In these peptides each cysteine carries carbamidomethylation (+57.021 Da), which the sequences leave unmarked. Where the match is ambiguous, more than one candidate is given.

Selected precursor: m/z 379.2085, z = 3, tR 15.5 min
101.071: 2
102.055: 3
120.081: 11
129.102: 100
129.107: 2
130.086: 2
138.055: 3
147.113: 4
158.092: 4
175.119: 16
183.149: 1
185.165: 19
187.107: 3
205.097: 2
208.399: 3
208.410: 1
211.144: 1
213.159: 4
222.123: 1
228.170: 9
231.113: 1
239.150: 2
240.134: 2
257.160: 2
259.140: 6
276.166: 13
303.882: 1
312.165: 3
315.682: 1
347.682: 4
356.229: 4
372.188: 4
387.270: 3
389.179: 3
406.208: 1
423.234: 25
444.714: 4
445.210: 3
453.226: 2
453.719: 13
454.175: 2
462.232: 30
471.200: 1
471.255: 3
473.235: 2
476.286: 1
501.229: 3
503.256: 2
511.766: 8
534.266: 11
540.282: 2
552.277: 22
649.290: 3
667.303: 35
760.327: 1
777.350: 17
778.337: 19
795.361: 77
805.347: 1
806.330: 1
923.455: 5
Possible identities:
- IVKQDEFTR 99%
PTMs: none
Elemental formula: C50H82N14O16
Explained intensity: 70%
Cleavages seen: 8 of 8
Protein match: Titin (TTN, Q8WZ42)
Location: 8243-8251
Observed mass: 1134.604 Da
Order taken from the database: none
Explained peaks:
101.071: imm Q
102.055: imm E
120.081: imm F
158.092: y1-NH3
175.119: y1
185.165: a2
213.159: b2
228.170: int(VK)
257.160: int(KQ)
259.140: y2-NH3
276.166: y2
356.229: int(VKQ)
372.188: int(KQD)
389.179: y6-H2O++
406.208: y3-NH3
423.234: y3
453.226: y7-H2O++
453.719: y7-NH3++
462.232: y7++
471.255: int(VKQD)
501.229: int(KQDE)
503.256: y8-NH3++
511.766: y8++
534.266: y4-H2O
552.277: y4
649.290: y5-H2O
667.303: y5
777.350: y6-H2O
778.337: y6-NH3
795.361: y6
923.455: y7

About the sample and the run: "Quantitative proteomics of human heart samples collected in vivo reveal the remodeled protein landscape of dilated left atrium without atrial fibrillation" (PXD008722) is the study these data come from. The specimen is from Homo sapiens. Experimental condition: material: right atrium biopsy; clinical group: mitral valve regurgitation; fraction: 1. The proteins were cleaved with trypsin. Instrument = Q Exactive; fragmentation = HCD.